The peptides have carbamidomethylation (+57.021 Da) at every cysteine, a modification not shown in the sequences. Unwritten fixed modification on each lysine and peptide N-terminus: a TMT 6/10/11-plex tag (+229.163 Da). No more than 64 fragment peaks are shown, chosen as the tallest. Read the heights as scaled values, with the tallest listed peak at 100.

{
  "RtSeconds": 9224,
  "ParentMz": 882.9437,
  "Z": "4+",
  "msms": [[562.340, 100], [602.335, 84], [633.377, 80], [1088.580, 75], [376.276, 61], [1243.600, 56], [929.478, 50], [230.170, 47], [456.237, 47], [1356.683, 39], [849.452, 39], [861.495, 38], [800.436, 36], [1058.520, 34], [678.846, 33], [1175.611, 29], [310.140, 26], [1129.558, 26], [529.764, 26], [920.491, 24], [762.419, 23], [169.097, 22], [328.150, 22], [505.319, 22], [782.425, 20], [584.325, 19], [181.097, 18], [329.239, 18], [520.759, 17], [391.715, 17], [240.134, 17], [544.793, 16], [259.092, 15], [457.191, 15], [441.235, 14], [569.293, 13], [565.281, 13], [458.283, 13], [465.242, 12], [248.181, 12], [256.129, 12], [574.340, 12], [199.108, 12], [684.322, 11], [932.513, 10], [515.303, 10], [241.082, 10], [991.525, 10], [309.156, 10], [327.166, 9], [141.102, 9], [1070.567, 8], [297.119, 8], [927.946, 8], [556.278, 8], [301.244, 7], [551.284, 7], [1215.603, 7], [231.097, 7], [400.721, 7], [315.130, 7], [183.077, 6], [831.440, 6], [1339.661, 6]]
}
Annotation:
- 376.276: y_1 +K
- 505.319: y_2 +E
- 562.340: y_3 +G
- 633.377: y_4 +A
- 762.419: y_5 +E
- 849.452: y_6 +S
- 920.491: y_7 +A
- 991.525: y_8 +A
- 1088.580: y_9 +P
- 544.793: y_9++
- 1175.611: y_10 +S
- 329.239: b_1 +V
- 458.283: b_2 +E
- 515.303: b_3 +G
- 602.335: b_4 +S
- 800.436: b_6 +PT
- 929.478: b_7 +E
- 1058.520: b_8 +E
- 1129.558: b_9 +A
- 1243.600: b_10 +N
- 1356.683: b_11 +L
- 831.440: y_6-H2O
- 1070.567: y_9-H2O
- 584.325: b_4-H2O
- 782.425: b_6-H2O
- 1339.661: b_11-NH3
- 301.244: a_1
- 574.340: a_4
- 1215.603: a_10
- 141.102: internal PA-CO
- 169.097: internal PA
- 181.097: internal PT-H2O
- 199.108: internal PT
- 231.097: internal TE
- 240.134: internal PAA
- 241.082: internal EE-H2O
- 256.129: internal SPA
- 259.092: internal EE
- 297.119: internal EAN-H2O
- 310.140: internal PTE-H2O
- 315.130: internal EAN
- 327.166: internal SPAA
- 328.150: internal PTE
- 441.235: internal LPTE
- 457.191: internal PTEE
- 569.293: internal PTELQ
- 684.322: internal PTELQD
- 230.170: whole tag
Sequence: VEGSPTEEANLPTELQDNSLSPAASEAGEK
Confidence: confident, 99%
Next best: none found
Mods: only the fixed ones
Chemical formula: C143[13C]8H244N36[15N]2O58
Intensity explained: 82%
Cleavages seen: 20 of 29
Organism: Homo sapiens
Neutral mass: 3527.746 Da

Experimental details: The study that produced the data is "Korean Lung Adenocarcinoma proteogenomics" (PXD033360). Source organism: Homo sapiens. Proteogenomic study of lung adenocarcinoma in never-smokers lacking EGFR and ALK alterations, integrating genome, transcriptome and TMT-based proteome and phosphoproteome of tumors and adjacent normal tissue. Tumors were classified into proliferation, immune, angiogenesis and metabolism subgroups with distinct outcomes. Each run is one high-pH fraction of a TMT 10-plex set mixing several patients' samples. Sample conditions: material: lung tissue; clinical group: never-smoker lung adenocarcinoma without EGFR or ALK alteration; extract: tryptic peptides, high-pH reversed-phase fraction, global proteome; fraction: 7. Proteolytic enzyme: trypsin. How were the spectra acquired? On Q Exactive, using HCD.